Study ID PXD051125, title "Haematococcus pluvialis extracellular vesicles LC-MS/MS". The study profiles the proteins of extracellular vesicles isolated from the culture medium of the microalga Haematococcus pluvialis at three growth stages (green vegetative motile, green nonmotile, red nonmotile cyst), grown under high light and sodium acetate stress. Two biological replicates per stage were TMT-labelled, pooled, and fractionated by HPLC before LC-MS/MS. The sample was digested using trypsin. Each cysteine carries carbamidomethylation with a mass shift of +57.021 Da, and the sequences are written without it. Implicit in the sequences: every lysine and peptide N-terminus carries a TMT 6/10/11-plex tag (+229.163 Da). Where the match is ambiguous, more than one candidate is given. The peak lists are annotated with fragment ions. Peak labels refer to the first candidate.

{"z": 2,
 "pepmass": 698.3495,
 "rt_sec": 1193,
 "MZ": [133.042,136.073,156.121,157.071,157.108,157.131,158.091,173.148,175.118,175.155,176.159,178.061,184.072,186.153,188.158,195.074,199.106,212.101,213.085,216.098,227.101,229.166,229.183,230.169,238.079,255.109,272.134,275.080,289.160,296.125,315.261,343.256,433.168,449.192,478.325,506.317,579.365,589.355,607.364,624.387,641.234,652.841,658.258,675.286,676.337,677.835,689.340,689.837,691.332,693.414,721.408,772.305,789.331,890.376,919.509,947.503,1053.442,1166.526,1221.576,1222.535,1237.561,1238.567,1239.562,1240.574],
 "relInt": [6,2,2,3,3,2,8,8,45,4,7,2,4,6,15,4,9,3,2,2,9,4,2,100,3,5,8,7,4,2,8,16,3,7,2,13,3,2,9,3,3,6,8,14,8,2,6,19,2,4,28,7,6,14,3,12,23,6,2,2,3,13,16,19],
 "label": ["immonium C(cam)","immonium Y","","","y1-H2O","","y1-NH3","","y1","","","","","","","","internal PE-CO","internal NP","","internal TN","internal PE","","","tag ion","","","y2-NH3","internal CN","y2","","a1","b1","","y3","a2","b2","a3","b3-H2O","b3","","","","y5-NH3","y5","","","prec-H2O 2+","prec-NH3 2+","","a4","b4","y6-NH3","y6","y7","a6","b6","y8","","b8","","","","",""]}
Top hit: LYTNPECNR - high
Mods: only the fixed ones; Elemental formula: C56[13C]4H95N16[15N]O19S; Share of listed intensity explained: 72%; Bond coverage: 7 of 8; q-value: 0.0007